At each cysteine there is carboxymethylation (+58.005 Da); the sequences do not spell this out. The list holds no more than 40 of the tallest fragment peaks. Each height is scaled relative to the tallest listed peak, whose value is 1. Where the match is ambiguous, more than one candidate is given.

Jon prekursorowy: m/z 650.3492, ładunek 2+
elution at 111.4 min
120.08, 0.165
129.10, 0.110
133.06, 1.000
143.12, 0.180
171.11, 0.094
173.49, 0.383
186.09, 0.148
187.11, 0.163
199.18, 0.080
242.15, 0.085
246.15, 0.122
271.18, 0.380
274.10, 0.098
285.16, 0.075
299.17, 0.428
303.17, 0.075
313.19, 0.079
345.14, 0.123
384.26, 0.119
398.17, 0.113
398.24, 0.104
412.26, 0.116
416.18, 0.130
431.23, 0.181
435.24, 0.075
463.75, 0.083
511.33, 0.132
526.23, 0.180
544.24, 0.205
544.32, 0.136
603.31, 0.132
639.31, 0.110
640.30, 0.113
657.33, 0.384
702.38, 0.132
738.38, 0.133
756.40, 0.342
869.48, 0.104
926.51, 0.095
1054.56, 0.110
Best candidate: TGDAAQIVIGAGIN
Confidence in the match: confident
Modifications: none
Intensity explained: 71%
Cleavages seen: 11 of 13
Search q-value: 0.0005
Protein match: Bifunctional ligase/repressor BirA (birA, P06709)
Residues: 195-208
Taxon: Escherichia coli
Neutral mass: 1298.684 Da
Cleavage: one end was not made by the enzyme
Identified fragments:
120.08, 0.165 ?
129.10, 0.110 ?
133.06, 1.000 y1
143.12, 0.180 internal-IG-CO
171.11, 0.094 internal-IG
173.49, 0.383 ?
186.09, 0.148 internal-GAG
187.11, 0.163 ?
199.18, 0.080 ?
242.15, 0.085 internal-QI
246.15, 0.122 y2
271.18, 0.380 ?
274.10, 0.098 b3
285.16, 0.075 y3-H2O
299.17, 0.428 internal-IGAG
303.17, 0.075 y3
313.19, 0.079 internal-AQI
345.14, 0.123 b4
384.26, 0.119 ?
398.17, 0.113 b5-H2O
398.24, 0.104 ?
412.26, 0.116 internal-AQIV
416.18, 0.130 b5
431.23, 0.181 y5
435.24, 0.075 ?
463.75, 0.083 ?
511.33, 0.132 ?
526.23, 0.180 b6-H2O
544.24, 0.205 b6
544.32, 0.136 y6
603.31, 0.132 ?
639.31, 0.110 b7-H2O
640.30, 0.113 b7-NH3
657.33, 0.384 b7
702.38, 0.132 ?
738.38, 0.133 b8-H2O
756.40, 0.342 b8
869.48, 0.104 b9
926.51, 0.095 b10
1054.56, 0.110 b12

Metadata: Sample source (organism): Homo sapiens. Recorded for this sample: material: immortalized podocytes, streptavidin pulldown; treatment: BioID bait Rac1; genotype: wild type. Proteolytic enzyme: trypsin. These spectra were measured on Orbitrap Fusion.